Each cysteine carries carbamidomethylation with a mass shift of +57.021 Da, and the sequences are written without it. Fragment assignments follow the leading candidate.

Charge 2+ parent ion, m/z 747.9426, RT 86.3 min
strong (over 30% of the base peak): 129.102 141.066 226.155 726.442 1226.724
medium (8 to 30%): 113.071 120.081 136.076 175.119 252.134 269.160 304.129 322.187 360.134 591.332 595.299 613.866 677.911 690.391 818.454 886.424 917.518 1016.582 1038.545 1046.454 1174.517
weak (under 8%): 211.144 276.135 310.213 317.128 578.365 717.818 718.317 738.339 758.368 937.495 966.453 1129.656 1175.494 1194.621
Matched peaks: 1226.724 (y11), 226.155 (internal KP), 141.066 (b1), 917.518 (y8), 613.866 (y11^2), 252.134 (b2-17), 269.160 (b2), 113.071 (a1), 120.081 (imm. F), 818.454 (y7), 1016.582 (y9), 690.391 (y6), 677.911 (y12^2), 175.119 (y1), 211.144 (internal PL), 578.365 (b5), 310.213 (internal PLV)
Best match: (+43.01)-PKPLVVQVPTFAR (confidence 0.99)
Mods: carbamylation on the N-terminus
Theoretical neutral mass: 1493.8718 Da
Error: -0.8 ppm
Explained intensity: 56%
Bonds covered: 7 of 12
Protein: E3 SUMO-protein ligase CBX4 (CBX4, O00257)
Residues the ladder does not order: P3-L4, V8-A12

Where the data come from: The sample was taken from Homo sapiens. Conditions of this sample: strain: U2OS; treatment: untreated; time: 0 h; extract: His10-SUMO-2 conjugate purification (denaturing). Peptides were generated by digestion with trypsin. These are HCD spectra.